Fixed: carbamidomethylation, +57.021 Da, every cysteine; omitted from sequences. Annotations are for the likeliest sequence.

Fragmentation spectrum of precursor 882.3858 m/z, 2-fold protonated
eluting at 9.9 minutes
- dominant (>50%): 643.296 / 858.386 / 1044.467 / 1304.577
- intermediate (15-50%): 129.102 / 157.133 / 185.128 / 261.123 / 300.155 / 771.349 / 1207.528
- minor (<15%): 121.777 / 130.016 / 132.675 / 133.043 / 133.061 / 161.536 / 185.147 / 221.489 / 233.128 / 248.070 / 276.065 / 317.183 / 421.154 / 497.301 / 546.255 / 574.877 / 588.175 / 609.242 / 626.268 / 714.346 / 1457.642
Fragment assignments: 643.296 (y6), 771.349 (y8 +GA), 858.386 (y9 +S), 1044.467 (y10 +W), 1207.528 (y11 +Y), 1304.577 (y12 +P), 185.128 (b2 +AI), 300.155 (b3 +D), 626.268 (y6-17), 157.133 (a2), 233.128 (PY-28 internal), 248.070 (DC-28 internal), 261.123 (PY internal), 276.065 (DC internal), 421.154 (CPY internal), 133.043 (imm C(cam))
Leading candidate: AIDCPYWSGAPGGPCR
Posterior probability: 0.99
Modifications: only the fixed ones
Chemical formula: C76H110N22O23S2
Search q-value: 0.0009
Observed mass: 1762.757 Da

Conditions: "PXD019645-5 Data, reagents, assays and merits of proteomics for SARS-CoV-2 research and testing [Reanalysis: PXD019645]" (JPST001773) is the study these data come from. Cell lysate digested and fractionated offline (about 48 fractions); fractions analysed by LC-MS/MS on an Orbitrap Fusion Lumos, processed with MaxQuant. The protease here was trypsin. These spectra were measured on Orbitrap Fusion Lumos.